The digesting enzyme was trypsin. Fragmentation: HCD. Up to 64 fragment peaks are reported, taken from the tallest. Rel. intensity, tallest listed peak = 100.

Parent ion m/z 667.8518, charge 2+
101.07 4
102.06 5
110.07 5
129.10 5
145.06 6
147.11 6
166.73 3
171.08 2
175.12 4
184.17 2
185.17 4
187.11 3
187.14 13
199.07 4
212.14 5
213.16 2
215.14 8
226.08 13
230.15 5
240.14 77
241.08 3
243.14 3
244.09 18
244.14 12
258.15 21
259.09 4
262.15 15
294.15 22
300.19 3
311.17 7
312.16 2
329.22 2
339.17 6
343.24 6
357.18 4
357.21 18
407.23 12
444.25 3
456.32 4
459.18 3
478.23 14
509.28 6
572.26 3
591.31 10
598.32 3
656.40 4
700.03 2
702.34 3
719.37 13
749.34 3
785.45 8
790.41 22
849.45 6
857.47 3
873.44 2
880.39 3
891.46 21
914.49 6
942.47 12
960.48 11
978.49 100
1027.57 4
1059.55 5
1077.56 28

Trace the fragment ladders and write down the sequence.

Given a precursor m/z of 667.8518 and a charge of 2+, the neutral mass equals 1333.689 Da.

y series | from C-terminus | start H2O + H+ (19.018):
y1 175.12: +156.10 = R
y2 262.15: +87.03 = S
y4 478.23: +216.08 = maybe D + T, or E + S; order not shown
y5 591.31: +113.08 = L/I
y6 719.37: +128.06 = Q
y7 790.41: +71.04 = A
y8 891.46: +101.05 = T
y9 978.49: +87.03 = S
y10 1077.56: +99.07 = V
Whole peptide (MH+) minus the last y ion: 257.14 = maybe A + W, or E + K, or R + T; order not shown

b series read N-terminus first; origin at a proton (1.007):
b ion 145.06: +144.05 = maybe G + S; order not shown
b ion 258.15: +113.09 = L/I
b ion 357.21: +99.06 = V
b ion 444.25: +87.04 = S
b ion 857.47: +413.22 = residues not identified by this step

Reading, N- to C-terminus: {144.05}LVSTAQL{216.08}SR (unresolved stretches are given as masses). L stands for leucine or isoleucine, which have the same mass.

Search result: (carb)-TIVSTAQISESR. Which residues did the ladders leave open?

144.05 = (carb)-T (calculated 144.053)
216.08 = SE (calculated 216.075)
Total: 1333.684 Da calculated, 1333.689 Da from the precursor.

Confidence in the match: firm
Fragment assignments:
101.07  immonium Q
102.06  immonium E
145.06  b1
175.12  y1
185.17  internal IV-CO
187.11  internal VS
213.16  internal IV
230.15  a2
240.14  b2-H2O
244.14  y2-H2O
258.15  b2
262.15  y2
300.19  internal IVS
329.22  a3
357.21  b3
444.25  b4
478.23  y4
591.31  y5
598.32  b6-H2O
702.34  y6-NH3
719.37  y6
790.41  y7
857.47  b8
873.44  y8-H2O
891.46  y8
960.48  y9-H2O
978.49  y9
1059.55  y10-H2O
1077.56  y10